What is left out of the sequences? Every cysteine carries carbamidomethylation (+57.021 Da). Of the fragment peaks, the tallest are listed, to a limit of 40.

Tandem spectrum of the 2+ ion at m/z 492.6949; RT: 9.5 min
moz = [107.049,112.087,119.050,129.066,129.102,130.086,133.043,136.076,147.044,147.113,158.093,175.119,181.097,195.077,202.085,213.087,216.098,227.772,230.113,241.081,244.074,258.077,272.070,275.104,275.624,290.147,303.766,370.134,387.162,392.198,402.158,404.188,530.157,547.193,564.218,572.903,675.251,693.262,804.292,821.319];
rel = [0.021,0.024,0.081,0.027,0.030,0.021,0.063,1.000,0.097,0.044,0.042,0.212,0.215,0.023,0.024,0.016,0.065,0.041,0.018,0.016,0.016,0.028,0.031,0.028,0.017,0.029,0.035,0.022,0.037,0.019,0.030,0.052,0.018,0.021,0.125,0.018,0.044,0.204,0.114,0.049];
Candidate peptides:
#1 YQECNDR, 99%
PTMs: only the fixed ones | Monoisotopic mass: 983.3767 Da | Precursor error: -1.5 ppm | Explained intensity: 69% | Measured neutral mass: 983.375 Da
Annotated peaks:
  112.087 imm. R-NH3
  133.043 imm. C(cam)
  136.076 imm. Y
  158.093 y1-NH3
  175.119 y1
  275.104 b2-NH3
  290.147 y2
  387.162 y3-NH3
  402.158 y6-H2O 2+
  404.188 y3
  547.193 y4-NH3
  564.218 y4
  675.251 y5-H2O
  693.262 y5
  804.292 y6-NH3
  821.319 y6

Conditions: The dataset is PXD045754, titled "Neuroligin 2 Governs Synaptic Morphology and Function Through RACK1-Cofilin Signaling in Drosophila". The sample comes from Drosophila melanogaster. The study asks how Drosophila Neuroligin 2 (DNlg2) controls F-actin assembly at the neuromuscular junction. Mass spectrometry was used to find DNlg2-interacting proteins. One experiment used GFP-Trap pull-down of EGFP-tagged DNlg2 against a GFP-only control. The other used GST pull-downs of the extracellular and intracellular DNlg2 fragments incubated with adult fly head lysate. The sample: extract: affinity pull-down. The enzyme used for digestion was trypsin. Acquisition details: instrument Q Exactive, fragmentation HCD.